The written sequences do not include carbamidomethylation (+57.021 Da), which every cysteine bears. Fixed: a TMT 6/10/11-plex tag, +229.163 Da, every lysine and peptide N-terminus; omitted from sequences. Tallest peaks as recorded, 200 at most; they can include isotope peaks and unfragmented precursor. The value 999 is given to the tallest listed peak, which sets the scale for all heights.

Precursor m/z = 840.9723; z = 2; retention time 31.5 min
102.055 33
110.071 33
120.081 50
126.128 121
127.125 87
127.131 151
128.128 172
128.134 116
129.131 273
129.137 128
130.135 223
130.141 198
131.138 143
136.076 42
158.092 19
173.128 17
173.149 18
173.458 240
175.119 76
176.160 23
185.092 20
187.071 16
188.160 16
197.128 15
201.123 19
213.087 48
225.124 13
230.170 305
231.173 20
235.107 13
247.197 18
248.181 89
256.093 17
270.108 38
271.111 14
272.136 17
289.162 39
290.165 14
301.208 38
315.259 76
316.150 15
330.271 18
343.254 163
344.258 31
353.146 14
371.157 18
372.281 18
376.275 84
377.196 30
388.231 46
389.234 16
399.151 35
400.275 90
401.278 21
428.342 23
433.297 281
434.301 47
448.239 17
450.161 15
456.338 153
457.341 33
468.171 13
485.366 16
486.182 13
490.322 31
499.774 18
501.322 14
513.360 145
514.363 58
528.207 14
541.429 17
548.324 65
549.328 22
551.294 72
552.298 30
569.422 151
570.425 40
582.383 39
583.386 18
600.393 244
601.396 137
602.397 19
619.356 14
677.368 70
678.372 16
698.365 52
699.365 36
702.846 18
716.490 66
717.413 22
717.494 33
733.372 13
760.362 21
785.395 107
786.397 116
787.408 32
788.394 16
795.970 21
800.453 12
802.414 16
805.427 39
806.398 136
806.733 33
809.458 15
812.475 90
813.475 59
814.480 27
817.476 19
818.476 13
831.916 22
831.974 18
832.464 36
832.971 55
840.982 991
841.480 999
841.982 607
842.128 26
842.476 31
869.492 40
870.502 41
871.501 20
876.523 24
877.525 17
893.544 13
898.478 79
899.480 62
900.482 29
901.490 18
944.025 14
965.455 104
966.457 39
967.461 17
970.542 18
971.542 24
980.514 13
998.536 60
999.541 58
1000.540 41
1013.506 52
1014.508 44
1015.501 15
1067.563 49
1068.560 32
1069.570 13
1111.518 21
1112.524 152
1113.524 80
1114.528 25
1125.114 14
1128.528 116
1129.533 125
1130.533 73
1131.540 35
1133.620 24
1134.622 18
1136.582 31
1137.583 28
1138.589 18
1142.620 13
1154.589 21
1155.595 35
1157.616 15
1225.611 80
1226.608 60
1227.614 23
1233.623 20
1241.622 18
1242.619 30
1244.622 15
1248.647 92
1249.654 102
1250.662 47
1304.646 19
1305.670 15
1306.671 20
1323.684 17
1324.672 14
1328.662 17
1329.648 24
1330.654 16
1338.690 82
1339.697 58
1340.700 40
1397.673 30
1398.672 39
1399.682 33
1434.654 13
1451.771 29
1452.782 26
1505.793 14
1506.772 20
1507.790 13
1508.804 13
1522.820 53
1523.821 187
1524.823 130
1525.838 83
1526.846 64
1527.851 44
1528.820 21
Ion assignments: {"376.275": "y1", "433.297": "y2", "548.324": "y3", "677.368": "y4", "805.427": "y5", "965.455": "y6", "1112.524": "y7", "1225.611": "y8", "1338.690": "y9", "343.254": "b1", "456.338": "b2", "569.422": "b3", "716.490": "b4", "876.523": "b5", "1133.620": "b7", "1248.647": "b8", "1305.670": "b9", "788.394": "y5-NH3", "315.259": "a1", "428.342": "a2", "541.429": "a3", "831.974": "precursor-H2O++", "832.464": "precursor-NH3++", "102.055": "E immonium", "120.081": "F immonium", "230.170": "tag ion", "126.128": "reporter", "127.125": "reporter", "127.131": "reporter", "128.128": "reporter", "128.134": "reporter", "129.131": "reporter", "129.137": "reporter", "130.135": "reporter", "130.141": "reporter", "131.138": "reporter", "231.173": "tag ion 13C", "344.258": "b1 13C", "434.301": "y2 13C", "457.341": "b2 13C", "549.328": "y3 13C", "570.425": "b3 13C", "678.372": "y4 13C", "717.494": "b4 13C", "832.971": "precursor-NH3++ 13C", "877.525": "b5 13C", "966.457": "y6 13C", "967.461": "y6 13C2", "1113.524": "y7 13C", "1114.528": "y7 13C2", "1134.622": "b7 13C", "1226.608": "y8 13C", "1227.614": "y8 13C2", "1249.654": "b8 13C", "1250.662": "b8 13C2", "1306.671": "b9 13C", "1339.697": "y9 13C", "1340.700": "y9 13C2"}
Peptide call: LLLFCQEDGK, very high, 99%
Elemental formula: C70[13C]8H127N15[15N]2O21S
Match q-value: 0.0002
Protein match: Tripartite motif-containing protein 5 (TRIM5, Q9C035)
Position in protein: 102-111
Protein's organism: Homo sapiens
Stretches of unproven order: none

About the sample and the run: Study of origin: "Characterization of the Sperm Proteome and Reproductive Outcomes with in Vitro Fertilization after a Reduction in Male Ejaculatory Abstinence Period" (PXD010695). The sample comes from Homo sapiens. Experimental condition: material: sperm from semen; clinical group: normal. Digestion enzyme: trypsin. Instrument: Orbitrap Fusion, HCD.